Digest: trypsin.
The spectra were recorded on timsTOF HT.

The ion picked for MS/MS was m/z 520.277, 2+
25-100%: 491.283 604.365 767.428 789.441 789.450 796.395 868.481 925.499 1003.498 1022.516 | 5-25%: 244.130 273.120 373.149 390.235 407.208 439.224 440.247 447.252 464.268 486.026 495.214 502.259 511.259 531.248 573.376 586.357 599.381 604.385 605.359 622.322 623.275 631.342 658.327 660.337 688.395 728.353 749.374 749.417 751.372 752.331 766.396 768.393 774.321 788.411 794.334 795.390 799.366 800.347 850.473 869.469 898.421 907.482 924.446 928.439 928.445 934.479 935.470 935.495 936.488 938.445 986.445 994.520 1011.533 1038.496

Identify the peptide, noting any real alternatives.
NGTYLTDKK
How sure: confident

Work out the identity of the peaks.
767.43 is y6, 491.28 is y4, 604.37 is y5, 925.50 is y8, 868.48 is y7, 390.24 is y3, 749.42 is y6-18, 586.36 is y5-18, 907.48 is y8-18, 273.12 is b3, 850.47 is y7-18

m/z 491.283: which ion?
m/z 491.283 represents y4, namely the last 4 residues (TDKK), charge 1+.